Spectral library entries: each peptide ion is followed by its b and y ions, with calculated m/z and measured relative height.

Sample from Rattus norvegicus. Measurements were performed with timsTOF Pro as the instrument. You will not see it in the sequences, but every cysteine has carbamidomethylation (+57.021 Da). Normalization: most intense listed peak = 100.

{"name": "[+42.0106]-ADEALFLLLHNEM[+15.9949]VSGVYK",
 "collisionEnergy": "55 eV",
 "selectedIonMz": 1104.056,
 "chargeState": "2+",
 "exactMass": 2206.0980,
 "ms2": [[310.176, 100, "y2"], [409.245, 73, "y3"], [466.266, 67, "y4"], [542.246, 19, "b5"], [689.314, 86, "b6"], [802.398, 98, "b7"], [1042.487, 27, "y9"]]}

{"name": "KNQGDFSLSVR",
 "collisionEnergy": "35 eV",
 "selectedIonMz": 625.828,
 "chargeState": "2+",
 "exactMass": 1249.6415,
 "ms2": [[361.219, 46, "y3"], [543.252, 27, "b5"], [561.336, 100, "y5"], [708.404, 59, "y6"], [823.431, 16, "y7"], [880.452, 49, "y8"], [1008.511, 33, "y9"], [1122.554, 51, "y10"]]}

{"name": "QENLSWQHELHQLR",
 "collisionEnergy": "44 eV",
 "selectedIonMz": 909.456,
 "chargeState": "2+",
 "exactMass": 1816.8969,
 "ms2": [[372.151, 58, "b3"], [416.262, 100, "y3"], [485.235, 50, "b4"], [553.320, 35, "y4"], [572.267, 57, "b5"], [666.405, 65, "y5"]]}

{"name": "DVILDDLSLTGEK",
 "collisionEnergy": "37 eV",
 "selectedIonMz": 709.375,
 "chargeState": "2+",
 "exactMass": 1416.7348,
 "ms2": [[328.187, 75, "b3"], [333.177, 57, "y3"], [434.225, 80, "y4"], [547.309, 63, "y5"], [556.298, 47, "b5"], [634.341, 52, "y6"], [862.452, 48, "y8"], [977.479, 100, "y9"], [1090.563, 56, "y10"], [1203.647, 41, "y11"]]}

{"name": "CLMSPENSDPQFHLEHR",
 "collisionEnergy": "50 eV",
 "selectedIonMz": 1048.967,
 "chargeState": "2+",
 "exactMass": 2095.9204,
 "ms2": [[441.220, 51, "y3"], [492.194, 100, "b4"], [554.305, 60, "y4"], [691.363, 34, "y5"], [718.290, 67, "b6"], [919.365, 74, "b8"], [1063.543, 28, "y8"]]}

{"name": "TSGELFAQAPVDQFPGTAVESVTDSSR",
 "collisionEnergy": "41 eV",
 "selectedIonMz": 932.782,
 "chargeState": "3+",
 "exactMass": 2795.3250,
 "ms2": [[375.151, 67, "b4"], [464.210, 16, "y4"], [488.235, 29, "b5"], [490.238, 43, "y9++"], [565.258, 91, "y5"], [635.304, 79, "b6"], [653.318, 100, "y13++"], [664.326, 58, "y6"], [706.341, 20, "b7"], [726.852, 45, "y14++"], [751.358, 42, "y7"], [834.399, 54, "b8"], [848.395, 39, "y16++"], [880.401, 66, "y8"], [905.436, 27, "b9"], [946.455, 35, "y18++"], [979.469, 25, "y9"], [981.974, 41, "y19++"], [1002.489, 25, "b10"], [1046.003, 22, "y20++"], [1050.506, 54, "y10"], [1216.584, 12, "b12"], [1305.628, 62, "y13"], [1344.643, 33, "b13"], [1491.711, 24, "b14"]]}

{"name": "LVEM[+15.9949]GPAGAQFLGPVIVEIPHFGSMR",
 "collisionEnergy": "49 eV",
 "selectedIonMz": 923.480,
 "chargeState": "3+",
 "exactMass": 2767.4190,
 "ms2": [[342.202, 32, "b3"], [416.200, 83, "y7++"], [489.238, 48, "b4"], [826.453, 100, "y15++"], [831.393, 55, "y7"], [944.477, 43, "y8"], [1063.564, 60, "y20++"], [1073.520, 15, "y9"], [1112.091, 29, "y21++"], [1140.602, 28, "y22++"], [1172.588, 24, "y10"], [1230.619, 35, "b12"]]}